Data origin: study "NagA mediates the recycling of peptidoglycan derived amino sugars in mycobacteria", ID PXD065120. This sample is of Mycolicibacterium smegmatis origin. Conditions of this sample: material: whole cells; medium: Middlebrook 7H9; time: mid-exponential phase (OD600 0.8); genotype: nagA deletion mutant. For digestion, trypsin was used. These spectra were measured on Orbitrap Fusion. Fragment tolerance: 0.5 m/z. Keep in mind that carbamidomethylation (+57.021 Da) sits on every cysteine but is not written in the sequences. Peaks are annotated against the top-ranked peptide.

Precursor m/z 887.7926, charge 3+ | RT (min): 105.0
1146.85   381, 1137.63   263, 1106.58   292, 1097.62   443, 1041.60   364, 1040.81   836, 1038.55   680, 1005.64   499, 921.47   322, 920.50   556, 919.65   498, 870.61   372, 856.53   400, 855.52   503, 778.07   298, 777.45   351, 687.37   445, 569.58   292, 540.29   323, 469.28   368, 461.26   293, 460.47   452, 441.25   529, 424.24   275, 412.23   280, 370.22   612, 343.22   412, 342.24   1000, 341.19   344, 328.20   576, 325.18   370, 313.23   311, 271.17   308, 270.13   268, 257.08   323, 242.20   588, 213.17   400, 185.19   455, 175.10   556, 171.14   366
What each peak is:
| m/z | ion |
|---|---|
| 175.10 | y1 |
| 540.29 | y4 |
| 687.37 | y5 |
| 1038.55 | y8 |
| 1137.63 | y9 |
| 569.58 | y9²⁺ |
| 777.45 | y13²⁺ |
| 870.61 | y15²⁺ |
| 1040.81 | y19²⁺ |
| 1146.85 | y21²⁺ |
| 257.08 | b4 |
| 370.22 | b5 |
| 469.28 | b6 |
| 412.23 | b10²⁺ |
Leading candidate: AGAGLVLAGLVADGETEVHDVFHIDR
Probability: 90%
Modifications: none; Mass error: +0.1 ppm; Share of listed intensity explained: 35%; Bonds covered: 12 of 25; From protein: UDP-N-acetylglucosamine 1-carboxyvinyltransferase (murA, I7FIQ1); Protein positions: 372-397; Observed mass: 2660.356 Da